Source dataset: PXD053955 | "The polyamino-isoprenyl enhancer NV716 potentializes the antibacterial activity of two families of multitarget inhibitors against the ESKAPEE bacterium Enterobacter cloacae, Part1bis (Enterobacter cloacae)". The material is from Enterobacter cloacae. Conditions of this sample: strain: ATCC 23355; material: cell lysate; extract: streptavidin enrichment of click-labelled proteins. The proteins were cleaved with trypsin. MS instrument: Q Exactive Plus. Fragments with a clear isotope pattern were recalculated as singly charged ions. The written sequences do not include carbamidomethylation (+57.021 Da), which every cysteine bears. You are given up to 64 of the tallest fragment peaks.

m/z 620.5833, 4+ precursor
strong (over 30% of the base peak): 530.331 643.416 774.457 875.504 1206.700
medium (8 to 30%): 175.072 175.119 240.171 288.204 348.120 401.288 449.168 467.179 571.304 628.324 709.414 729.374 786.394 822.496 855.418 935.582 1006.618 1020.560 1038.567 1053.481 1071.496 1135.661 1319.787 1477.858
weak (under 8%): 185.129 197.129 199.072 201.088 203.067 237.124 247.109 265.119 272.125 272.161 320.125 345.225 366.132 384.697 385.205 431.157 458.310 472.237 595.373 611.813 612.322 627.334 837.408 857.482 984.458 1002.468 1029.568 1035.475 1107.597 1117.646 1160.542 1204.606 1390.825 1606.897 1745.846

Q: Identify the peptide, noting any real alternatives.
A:
  RPMSVGTGSESAIAEALLNHLGLR - high

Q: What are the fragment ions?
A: 1206.700 = y11, 822.496 = y7, 1006.618 = y9, 1135.661 = y10, 709.414 = y6, 935.582 = y8, 1319.787 = y12, 288.204 = y2, 1477.858 = y14, 175.119 = y1, 628.324 = b6, 786.394 = b8, 1071.496 = b11-H2O, 855.418 = b9-H2O, 571.304 = b5, 729.374 = b7, 1160.542 = b12, 385.205 = b3, 595.373 = y5, 345.225 = y3, 201.088 = internal AE, 472.237 = b4, 984.458 = b10-H2O, 272.125 = internal AEA, 1390.825 = y13, 458.310 = y4, 185.129 = internal AI, 1117.646 = y10-H2O, 1002.468 = b10, 384.697 = b8-H2O++, 1606.897 = y15, 272.161 = internal SAI